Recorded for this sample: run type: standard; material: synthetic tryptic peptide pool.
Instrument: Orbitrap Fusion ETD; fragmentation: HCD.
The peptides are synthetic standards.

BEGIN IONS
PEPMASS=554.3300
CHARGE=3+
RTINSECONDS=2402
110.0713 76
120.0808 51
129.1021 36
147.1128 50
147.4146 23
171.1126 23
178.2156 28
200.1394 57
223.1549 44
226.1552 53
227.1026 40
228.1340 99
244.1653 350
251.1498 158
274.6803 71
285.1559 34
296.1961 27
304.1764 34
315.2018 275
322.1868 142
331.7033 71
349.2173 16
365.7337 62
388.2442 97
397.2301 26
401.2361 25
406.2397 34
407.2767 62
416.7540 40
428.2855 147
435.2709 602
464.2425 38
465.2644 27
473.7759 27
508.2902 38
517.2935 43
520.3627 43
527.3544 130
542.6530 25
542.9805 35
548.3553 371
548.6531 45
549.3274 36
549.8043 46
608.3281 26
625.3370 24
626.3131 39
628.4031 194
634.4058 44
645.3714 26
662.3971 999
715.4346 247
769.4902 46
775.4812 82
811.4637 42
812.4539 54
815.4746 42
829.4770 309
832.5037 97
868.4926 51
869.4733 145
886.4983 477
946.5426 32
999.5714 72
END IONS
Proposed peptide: HLAIINLGNSTVIAPK (0.50); alternatively HLALINLGNSTVIAPK (0.50)
Peak assignments (first sequence):
ion	m/z
y(1)	147.1128
y(2)	244.1653
y(3)	315.2018
y(4)	428.2855
y(5)	527.3544
y(6)	628.4031
y(7)	715.4346
y(8)	829.4770
y(9)	886.4983
b(2)	251.1498
b(3)	322.1868
b(4)	435.2709
b(5)	548.3553
b(5) 2+	274.6803
b(6)	662.3971
b(6) 2+	331.7033
b(7)	775.4812
b(7) 2+	388.2442
b(8)	832.5037
b(8) 2+	416.7540
b(9)	946.5426
b(9) 2+	473.7759
b(10) 2+	517.2935
y(1)-H2O	129.1021
y(2)-H2O	226.1552
y(7)-H2O 2+	349.2173
y(8)-H2O	811.4637
y(8)-NH3	812.4539
y(8)-H2O 2+	406.2397
y(9)-H2O	868.4926
y(9)-NH3	869.4733
b(3)-H2O	304.1764
b(6)-NH3	645.3714
b(8)-NH3	815.4746
b(9)-NH3 2+	465.2644
b(10)-H2O 2+	508.2902
a(2)	223.1549
a(4)	407.2767
a(5)	520.3627
a(6)	634.4058
prec-NH3 3+	548.6531
internal-LG	171.1126
internal-IN-CO	200.1394
internal-IN	228.1340
internal-NLG	285.1559
internal-STVI	401.2361
Imm-H	110.0713